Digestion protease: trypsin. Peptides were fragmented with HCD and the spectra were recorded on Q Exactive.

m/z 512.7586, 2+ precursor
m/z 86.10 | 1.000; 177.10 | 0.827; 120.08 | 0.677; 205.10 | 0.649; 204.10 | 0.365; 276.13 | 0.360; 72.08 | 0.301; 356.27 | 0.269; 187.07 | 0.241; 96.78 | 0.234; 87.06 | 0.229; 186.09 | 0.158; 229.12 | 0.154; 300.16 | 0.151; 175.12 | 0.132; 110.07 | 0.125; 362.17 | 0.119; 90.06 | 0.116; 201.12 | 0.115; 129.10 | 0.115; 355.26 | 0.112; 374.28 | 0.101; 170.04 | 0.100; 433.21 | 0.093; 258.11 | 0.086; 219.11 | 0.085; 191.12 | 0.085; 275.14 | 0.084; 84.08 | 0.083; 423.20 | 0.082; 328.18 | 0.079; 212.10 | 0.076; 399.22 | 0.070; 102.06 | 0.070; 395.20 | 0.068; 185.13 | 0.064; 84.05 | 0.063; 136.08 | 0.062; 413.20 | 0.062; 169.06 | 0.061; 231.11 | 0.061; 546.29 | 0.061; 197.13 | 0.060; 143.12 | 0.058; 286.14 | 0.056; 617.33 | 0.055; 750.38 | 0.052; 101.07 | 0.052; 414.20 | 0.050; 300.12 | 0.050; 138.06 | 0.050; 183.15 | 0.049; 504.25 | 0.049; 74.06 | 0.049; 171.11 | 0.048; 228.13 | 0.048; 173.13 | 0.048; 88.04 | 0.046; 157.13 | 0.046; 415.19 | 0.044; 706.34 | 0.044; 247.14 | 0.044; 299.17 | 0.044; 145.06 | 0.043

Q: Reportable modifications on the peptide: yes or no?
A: No, none.

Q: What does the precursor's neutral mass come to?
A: From (m/z − 1.00728) × 2 we get 1023.503 Da.

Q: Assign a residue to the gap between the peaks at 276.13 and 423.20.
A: The gap comes to 147.07. The residue that fits is phenylalanine (F), residue mass 147.07.

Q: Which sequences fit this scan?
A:
* GFAFVDLANA, 99%

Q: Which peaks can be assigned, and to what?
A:
m/z 86.10: Imm-L/I
m/z 177.10: a2
m/z 120.08: Imm-F
m/z 205.10: b2
m/z 204.10: y2
m/z 276.13: b3
m/z 72.08: Imm-V
m/z 187.07: y2-NH3
m/z 87.06: Imm-N
m/z 186.09: y2-H2O
m/z 229.12: int DL
m/z 300.16: int DLA
m/z 362.17: int FVD
m/z 90.06: y1
m/z 201.12: int DL-CO
m/z 433.21: int AFVD
m/z 258.11: y3-NH3
m/z 219.11: int FA
m/z 191.12: int FA-CO
m/z 275.14: y3
m/z 423.20: b4
m/z 328.18: int VDL
m/z 399.22: int VDLA
m/z 395.20: a4
m/z 185.13: int LA
m/z 750.38: b7
m/z 414.20: int DLAN
m/z 504.25: precursor-NH3^2
m/z 88.04: Imm-D
m/z 157.13: int LA-CO
m/z 247.14: int FV
m/z 299.17: int LAN

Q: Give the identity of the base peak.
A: m/z 86.10 is assigned as Imm-L/I, that is, the immonium ion of leucine or isoleucine.

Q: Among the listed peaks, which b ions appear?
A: b2, b3, b4 and b7.